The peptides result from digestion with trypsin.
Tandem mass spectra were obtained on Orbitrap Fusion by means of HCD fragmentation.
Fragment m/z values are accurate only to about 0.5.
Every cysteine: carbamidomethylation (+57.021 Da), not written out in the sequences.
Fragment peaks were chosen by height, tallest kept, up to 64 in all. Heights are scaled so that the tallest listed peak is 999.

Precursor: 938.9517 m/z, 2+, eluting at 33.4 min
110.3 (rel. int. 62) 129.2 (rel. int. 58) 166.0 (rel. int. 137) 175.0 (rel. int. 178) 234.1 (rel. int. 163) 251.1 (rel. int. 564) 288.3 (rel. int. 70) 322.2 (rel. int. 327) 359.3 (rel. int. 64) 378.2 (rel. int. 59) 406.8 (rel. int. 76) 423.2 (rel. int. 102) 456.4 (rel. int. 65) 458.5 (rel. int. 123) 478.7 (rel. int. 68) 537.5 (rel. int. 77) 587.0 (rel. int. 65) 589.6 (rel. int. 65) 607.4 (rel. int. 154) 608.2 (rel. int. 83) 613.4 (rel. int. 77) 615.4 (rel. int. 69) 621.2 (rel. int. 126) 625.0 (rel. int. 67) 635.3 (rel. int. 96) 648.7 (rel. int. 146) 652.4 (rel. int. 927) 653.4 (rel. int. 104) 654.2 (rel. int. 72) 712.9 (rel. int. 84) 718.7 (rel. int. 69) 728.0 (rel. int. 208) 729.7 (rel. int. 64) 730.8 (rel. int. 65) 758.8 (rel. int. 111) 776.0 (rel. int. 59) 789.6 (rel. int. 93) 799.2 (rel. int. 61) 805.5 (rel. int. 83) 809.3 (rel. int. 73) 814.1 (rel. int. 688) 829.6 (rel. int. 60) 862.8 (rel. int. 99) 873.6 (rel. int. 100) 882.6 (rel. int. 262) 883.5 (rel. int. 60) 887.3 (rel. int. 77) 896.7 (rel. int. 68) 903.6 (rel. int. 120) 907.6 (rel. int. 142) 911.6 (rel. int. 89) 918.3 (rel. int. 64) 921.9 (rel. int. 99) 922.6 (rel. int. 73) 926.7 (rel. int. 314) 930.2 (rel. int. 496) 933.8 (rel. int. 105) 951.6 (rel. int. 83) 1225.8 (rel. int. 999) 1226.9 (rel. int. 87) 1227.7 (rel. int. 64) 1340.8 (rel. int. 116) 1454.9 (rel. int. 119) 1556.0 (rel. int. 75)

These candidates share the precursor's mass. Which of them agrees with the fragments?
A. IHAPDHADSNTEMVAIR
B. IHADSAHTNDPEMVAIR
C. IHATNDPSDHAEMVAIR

C, sequence IHATNDPSDHAEMVAIR.

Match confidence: secure, 99%
Fragment annotation: 1225.8 = y11 | 652.4 = b6 | 814.1 = y15(2+) | 251.1 = b2 | 930.2 = p-H2O(2+) | 322.2 = b3 | 926.7 = y8 | 882.6 = y16(2+) | 728.0 = y13(2+) | 175.0 = y1 | 458.5 = y4 | 1454.9 = y13 | 1340.8 = y12 | 653.4 = b6 13C | 423.2 = b4 | 873.6 = y16-H2O(2+) | 635.3 = b6-NH3 | 789.6 = y7 | 1226.9 = y11 13C | 951.6 = b9 | 613.4 = y11(2+) | 537.5 = b5 | 1556.0 = y14 | 288.3 = y2 | 589.6 = y5 | 359.3 = y3 | 110.3 = imm H